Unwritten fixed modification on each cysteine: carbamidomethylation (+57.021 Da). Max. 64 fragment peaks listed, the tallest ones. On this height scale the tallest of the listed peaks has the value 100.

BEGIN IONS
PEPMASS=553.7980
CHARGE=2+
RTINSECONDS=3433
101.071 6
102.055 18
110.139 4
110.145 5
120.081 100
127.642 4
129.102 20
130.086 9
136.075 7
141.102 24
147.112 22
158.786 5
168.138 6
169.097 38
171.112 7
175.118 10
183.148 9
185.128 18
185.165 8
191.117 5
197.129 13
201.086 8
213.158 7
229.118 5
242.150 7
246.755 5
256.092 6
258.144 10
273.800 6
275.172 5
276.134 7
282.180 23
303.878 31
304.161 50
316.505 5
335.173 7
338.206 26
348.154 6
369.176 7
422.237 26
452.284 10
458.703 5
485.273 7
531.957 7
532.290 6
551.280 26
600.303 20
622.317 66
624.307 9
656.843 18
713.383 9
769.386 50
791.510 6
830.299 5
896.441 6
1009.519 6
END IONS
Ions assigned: 147.11 y1 +K, 275.17 y2 +Q, 422.24 y3 +F, 551.28 y4 +E, 622.32 y5 +A, 769.39 y6 +F, 338.21 b3 +(pyro)-QLL, 485.27 b4 +F, 129.10 y1-H2O, 130.09 y1-NH3, 258.14 y2-NH3, 197.13 a2, 201.09 internal AE, 276.13 internal FQ, 348.15 internal FAE, 101.07 Q immonium, 102.06 E immonium, 120.08 F immonium
Proposed sequence: (pyro)-QLLFAEFQK, 99%
Mods: cyclisation to pyroglutamate on the N-terminus
Formula: C54H79N11O14
Mass error: +0.6 ppm
Cleavages seen: 6 of 8
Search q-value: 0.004
From protein: Histone deacetylase 5 (HDAC5, Q9UQL6)
Protein's organism: Homo sapiens
Precursor neutral mass: 1105.581 Da

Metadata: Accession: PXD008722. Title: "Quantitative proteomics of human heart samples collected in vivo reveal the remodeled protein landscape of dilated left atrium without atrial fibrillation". Source species: Homo sapiens. Conditions of this sample: material: right atrium biopsy; clinical group: mitral valve regurgitation; fraction: 2. Enzymatic digestion was performed using trypsin. The mass spectrometer used was Q Exactive, with HCD as the fragmentation method.